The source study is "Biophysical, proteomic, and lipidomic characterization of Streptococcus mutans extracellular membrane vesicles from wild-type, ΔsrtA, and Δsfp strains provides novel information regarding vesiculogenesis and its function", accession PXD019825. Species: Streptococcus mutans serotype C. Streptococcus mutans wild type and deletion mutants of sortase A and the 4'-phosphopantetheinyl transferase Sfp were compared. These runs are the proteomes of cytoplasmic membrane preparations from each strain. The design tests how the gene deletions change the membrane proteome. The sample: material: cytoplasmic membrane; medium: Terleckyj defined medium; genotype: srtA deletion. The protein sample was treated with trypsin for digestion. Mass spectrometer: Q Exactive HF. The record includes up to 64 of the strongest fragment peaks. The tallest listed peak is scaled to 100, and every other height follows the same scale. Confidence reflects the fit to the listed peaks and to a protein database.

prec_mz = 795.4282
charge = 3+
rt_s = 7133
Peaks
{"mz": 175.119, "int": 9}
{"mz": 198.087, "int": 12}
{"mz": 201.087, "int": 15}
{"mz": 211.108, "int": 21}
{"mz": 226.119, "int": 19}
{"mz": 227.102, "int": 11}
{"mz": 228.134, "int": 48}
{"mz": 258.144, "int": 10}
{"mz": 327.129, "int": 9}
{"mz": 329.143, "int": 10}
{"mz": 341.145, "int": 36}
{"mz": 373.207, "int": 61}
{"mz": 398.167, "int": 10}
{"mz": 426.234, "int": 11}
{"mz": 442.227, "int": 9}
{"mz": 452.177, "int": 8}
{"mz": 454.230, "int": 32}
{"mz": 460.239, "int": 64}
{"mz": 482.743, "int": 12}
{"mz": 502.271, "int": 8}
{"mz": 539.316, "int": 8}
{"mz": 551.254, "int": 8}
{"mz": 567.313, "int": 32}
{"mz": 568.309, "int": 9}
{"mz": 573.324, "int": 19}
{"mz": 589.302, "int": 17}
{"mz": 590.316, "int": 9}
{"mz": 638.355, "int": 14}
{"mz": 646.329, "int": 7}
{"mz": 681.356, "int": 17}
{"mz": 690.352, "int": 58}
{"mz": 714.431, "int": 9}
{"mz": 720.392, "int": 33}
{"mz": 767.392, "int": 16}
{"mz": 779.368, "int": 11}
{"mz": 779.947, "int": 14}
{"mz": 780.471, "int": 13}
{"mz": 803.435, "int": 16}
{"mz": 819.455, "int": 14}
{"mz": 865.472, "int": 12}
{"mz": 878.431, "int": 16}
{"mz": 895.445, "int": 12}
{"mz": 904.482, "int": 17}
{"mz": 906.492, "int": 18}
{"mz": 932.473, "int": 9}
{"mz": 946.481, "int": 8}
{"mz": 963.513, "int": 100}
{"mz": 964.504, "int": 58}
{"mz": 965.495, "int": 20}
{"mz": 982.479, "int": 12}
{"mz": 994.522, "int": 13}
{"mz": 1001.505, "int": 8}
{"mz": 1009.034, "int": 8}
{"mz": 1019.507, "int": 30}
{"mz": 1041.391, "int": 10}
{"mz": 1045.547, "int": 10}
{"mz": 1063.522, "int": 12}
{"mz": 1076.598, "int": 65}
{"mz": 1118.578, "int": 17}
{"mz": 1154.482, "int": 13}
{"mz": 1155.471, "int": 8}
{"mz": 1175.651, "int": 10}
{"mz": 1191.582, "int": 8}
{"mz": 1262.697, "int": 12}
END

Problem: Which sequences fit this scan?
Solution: {"VQPQDLIAEQSVLGSVFISPEK": "99%"}

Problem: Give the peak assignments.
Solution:
201.087: internal AE
211.108: b2-NH3
226.119: internal QP
227.102: internal PE
228.134: b2
258.144: y2-H2O
329.143: internal AEQ
341.145: internal PQD
373.207: y3
442.227: y4-H2O
454.230: internal PQDL
460.239: y4
567.313: internal PQDLI
573.324: y5
681.356: b6
720.392: y6
819.455: y7
865.472: b8
906.492: y8
946.481: y9-NH3
963.513: y9
994.522: b9
1076.598: y10
1262.697: y12

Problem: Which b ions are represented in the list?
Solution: b2, b6, b8 and b9.